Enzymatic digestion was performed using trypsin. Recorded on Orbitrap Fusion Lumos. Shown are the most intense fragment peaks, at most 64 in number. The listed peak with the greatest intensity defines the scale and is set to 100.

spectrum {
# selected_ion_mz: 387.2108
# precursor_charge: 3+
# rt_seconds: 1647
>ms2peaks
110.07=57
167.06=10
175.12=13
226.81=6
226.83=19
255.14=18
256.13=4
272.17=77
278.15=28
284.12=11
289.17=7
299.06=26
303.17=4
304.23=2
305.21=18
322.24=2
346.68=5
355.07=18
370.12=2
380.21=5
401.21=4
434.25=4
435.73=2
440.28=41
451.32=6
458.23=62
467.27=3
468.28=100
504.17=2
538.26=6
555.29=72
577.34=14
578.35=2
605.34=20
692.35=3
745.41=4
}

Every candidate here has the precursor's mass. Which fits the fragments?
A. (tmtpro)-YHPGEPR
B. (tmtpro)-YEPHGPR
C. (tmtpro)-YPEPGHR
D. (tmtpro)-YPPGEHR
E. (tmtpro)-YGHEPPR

A. Compare the matched b and y ions: 12 for A, 5 for B, 4 for C, 4 for D and 5 for E.

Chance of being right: 99%
Peak identities: imm. H = 110.07 | y1 = 175.12 | y2-NH3 = 255.14 | y2 = 272.17 | y5++ = 278.15 | internal PGE = 284.12 | b2++ = 303.17 | cleaved tag = 305.21 | y6++ = 346.68 | b4++ = 380.21 | y3 = 401.21 | b5-H2O++ = 435.73 | a1 = 440.28 | y4 = 458.23 | b1 = 468.28 | y5-NH3 = 538.26 | y5 = 555.29 | a2 = 577.34 | b2 = 605.34 | y6 = 692.35